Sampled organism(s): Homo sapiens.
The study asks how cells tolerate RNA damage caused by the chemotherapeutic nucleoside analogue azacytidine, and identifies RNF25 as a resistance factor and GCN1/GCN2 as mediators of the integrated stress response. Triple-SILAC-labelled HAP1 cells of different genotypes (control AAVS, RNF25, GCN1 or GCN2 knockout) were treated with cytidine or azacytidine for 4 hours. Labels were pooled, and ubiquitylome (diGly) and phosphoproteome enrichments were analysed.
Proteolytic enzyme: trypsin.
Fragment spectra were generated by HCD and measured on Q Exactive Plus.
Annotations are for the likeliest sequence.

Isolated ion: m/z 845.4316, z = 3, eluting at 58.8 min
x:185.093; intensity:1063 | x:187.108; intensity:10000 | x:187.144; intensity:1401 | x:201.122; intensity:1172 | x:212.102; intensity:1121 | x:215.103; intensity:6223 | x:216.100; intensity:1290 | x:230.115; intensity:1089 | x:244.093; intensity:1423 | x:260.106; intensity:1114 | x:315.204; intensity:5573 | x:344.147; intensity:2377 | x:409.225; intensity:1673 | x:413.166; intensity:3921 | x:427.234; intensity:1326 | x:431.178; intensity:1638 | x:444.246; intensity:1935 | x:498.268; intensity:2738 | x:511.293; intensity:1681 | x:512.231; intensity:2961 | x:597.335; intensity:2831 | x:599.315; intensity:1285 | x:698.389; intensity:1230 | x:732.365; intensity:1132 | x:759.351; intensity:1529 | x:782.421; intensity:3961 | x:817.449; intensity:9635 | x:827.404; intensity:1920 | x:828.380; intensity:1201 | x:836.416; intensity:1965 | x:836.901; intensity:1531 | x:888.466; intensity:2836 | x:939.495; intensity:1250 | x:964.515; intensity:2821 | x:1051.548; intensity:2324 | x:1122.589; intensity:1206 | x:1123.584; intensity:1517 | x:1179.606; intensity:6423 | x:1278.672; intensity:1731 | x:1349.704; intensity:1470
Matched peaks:
185.093 → int PS
187.108 → a2
201.122 → y2-NH3
212.102 → int QT-H2O
215.103 → b2
216.100 → int GAS
230.115 → int QT
315.204 → y3
344.147 → b3
409.225 → y7++
413.166 → b4-H2O
431.178 → b4
444.246 → y4
498.268 → int PSK[GG]A
512.231 → b5-H2O
597.335 → int PSK[GG]AV
759.351 → b7
817.449 → y7
888.466 → y16++
964.515 → y8
1051.548 → y9
1122.589 → y10
1123.584 → y10 isotope
1179.606 → y11
1278.672 → y12
1349.704 → y13
Proposed sequence: DVESVQTPSK[GG]AVGASFPLYEPAK
Probability: 99%
Elemental formula: C113H176N28O38
Calculated monoisotopic mass: 2533.2700 Da
Precursor error: +1.2 ppm
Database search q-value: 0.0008
Protein's organism: Homo sapiens
Order not fixed by the main ion series: D1-V2, V5-T7, P8-K10, P17-Y19, P21-K23